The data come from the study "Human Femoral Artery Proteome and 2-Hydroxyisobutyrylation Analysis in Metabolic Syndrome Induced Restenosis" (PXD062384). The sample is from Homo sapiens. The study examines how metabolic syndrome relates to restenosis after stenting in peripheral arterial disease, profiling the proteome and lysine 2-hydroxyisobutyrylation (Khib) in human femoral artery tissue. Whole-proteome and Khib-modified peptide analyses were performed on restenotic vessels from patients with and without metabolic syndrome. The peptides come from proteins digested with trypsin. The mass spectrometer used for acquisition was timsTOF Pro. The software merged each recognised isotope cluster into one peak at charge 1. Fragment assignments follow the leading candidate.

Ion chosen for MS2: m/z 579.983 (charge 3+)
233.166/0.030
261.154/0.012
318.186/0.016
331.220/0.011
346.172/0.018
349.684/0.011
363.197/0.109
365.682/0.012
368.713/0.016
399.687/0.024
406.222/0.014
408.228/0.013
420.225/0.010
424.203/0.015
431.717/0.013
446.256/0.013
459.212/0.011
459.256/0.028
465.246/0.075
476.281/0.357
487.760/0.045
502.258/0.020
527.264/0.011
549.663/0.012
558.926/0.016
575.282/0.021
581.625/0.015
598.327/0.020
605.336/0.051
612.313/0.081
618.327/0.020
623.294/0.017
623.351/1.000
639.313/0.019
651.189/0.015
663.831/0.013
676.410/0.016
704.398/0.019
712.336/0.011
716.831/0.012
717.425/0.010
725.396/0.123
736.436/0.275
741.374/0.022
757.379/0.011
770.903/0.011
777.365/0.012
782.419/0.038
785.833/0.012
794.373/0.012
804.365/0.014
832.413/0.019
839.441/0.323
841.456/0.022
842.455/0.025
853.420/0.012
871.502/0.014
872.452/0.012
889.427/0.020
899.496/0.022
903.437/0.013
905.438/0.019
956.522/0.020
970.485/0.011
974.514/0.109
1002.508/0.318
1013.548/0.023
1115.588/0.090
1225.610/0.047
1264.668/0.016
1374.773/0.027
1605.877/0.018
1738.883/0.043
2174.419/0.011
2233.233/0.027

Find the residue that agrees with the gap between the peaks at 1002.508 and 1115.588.
Difference 113.080, in line with leucine or isoleucine (L/I) (residue mass 113.084).

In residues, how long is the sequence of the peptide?
Its length is 15 residues.

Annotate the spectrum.
363.197: y3, 476.281: y4, 623.351: y5, 736.436: y6, 899.496: y7, 956.522: y8, 1013.548: y9, 465.246: b4, 612.313: b5, 725.396: b6, 782.419: b7, 839.441: b8, 420.225: b8²⁺, 1002.508: b9, 1115.588: b10, 346.172: y3-NH3, 459.256: y4-NH3, 605.336: y5-H2O, 974.514: a9, 527.264: int HEFI

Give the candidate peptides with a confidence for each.
VVHEFIGGYIFLSTR
Assignment confidence: firm, 99%

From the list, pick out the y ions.
y3, y4, y5, y6, y7, y8 and y9.

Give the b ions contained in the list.
b4, b5, b6, b7, b8, b9 and b10.

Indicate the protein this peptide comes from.
Fermitin family homolog 2 (FERMT2, Q96AC1), residues 645 to 659.

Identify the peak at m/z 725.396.
m/z 725.396 is identified as b6, representing the first 6 residues (VVHEFI), charge 1+.